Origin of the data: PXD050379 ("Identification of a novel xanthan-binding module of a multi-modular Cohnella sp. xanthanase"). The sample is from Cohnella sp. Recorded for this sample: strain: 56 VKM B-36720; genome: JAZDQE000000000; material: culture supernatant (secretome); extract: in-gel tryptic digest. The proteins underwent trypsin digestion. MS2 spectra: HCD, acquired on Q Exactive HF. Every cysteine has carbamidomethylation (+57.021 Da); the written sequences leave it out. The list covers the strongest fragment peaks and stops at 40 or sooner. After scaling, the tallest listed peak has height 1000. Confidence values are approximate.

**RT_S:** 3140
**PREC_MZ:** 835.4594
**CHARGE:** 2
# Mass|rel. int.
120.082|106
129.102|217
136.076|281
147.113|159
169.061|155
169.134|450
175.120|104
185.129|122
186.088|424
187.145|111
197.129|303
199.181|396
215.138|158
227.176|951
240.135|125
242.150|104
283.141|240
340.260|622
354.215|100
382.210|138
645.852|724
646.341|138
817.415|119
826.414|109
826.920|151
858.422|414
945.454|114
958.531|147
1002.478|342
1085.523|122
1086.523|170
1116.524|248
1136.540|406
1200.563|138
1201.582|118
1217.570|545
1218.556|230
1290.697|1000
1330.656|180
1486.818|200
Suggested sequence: LLLLTNGSPDLQEEK
Chance of being right: 99%
Mods: none
Molecular formula: C73H124N18O26
Calculated mass: 1668.8934 Da
Mass error: +6.5 ppm
Intensity explained: 40%
Backbone bonds with an ion: 9 of 14
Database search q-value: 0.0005
Measured neutral mass: 1668.904 Da
Residues the ladder does not order: P9-D10, L11-E14
Labelled peaks:
129.102  y1-H2O
147.113  y1
199.181  a2
227.176  b2
340.260  b3
646.341  y5
858.422  y7
945.454  y8
1002.478  y9
1116.524  y10
1217.570  y11
1330.656  y12